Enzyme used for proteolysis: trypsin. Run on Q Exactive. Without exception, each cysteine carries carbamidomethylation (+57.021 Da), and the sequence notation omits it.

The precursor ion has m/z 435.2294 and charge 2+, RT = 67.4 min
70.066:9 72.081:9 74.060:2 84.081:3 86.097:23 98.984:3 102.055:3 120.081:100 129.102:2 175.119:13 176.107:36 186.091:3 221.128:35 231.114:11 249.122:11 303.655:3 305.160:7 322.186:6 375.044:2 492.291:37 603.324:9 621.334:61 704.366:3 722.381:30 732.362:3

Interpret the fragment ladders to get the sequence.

A neutral mass of 868.444 Da follows from the precursor at m/z 435.2294 with charge 2+.

y ladder, starting at 19.018 for water plus a proton, read from the C-terminus:
y1 175.119: +156.101 = R
y2 322.186: +147.067 = F
y4 492.291: +170.105 = a gap (could be A + V, or G + L/I, in either order)
y5 621.334: +129.043 = E
y6 722.381: +101.047 = T
Last y ion to MH+: 147.07 = F

That gives FTE(170.105 Da)FR; these steps do not settle the rest.

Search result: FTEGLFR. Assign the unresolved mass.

170.105: GL, 170.106 by calculation
Peptide mass: 868.444 Da (calculated).

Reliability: secure
What each peak is:
120.08	F immonium
621.33	y5
492.29	y4
221.13	a2
722.38	y6
86.10	L/I immonium
175.12	y1
231.11	b2-H2O
249.12	b2
603.32	y5-H2O
305.16	y2-NH3
322.19	y2
704.37	y6-H2O
102.06	E immonium
74.06	T immonium